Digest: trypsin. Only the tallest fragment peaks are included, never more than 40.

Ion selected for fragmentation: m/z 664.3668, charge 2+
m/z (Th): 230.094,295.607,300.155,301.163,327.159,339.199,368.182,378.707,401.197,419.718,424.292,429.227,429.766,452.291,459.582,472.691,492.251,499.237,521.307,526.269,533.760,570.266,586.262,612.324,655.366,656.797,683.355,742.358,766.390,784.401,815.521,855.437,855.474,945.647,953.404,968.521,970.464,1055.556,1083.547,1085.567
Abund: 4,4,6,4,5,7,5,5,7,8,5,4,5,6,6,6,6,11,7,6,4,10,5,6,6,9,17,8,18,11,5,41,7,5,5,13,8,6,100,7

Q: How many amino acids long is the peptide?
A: 13 amino acid residues.

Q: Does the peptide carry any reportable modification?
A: Affirmative: carbamidomethylation on C6.

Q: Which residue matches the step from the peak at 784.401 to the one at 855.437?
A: The spacing of 71.036 matches alanine (A), whose residue mass is 71.037.

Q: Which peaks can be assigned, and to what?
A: b4 at 339.20; b5 at 452.29; b7 at 683.36; b8 at 784.40; b9 at 855.44; b10 at 968.52; b11 at 1083.55; b8-H2O at 766.39; a5 at 424.29; a11 at 1055.56; prec-H2O^2 at 655.37; internal AID at 300.16; internal PAGLC(+57.02)A at 570.27

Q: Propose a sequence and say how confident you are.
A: {"IPAGLC(+57.02)ATAIDIL": "99%"}

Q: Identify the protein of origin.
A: Importin-9 (IPO9, Q96P70), residues 662 to 674.

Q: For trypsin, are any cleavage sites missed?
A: No missed sites.

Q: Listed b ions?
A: b4, b5, b7, b8, b9, b10 and b11.

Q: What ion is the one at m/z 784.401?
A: At m/z 784.401: b8, corresponding to the first 8 residues (IPAGLCAT), charge 1+.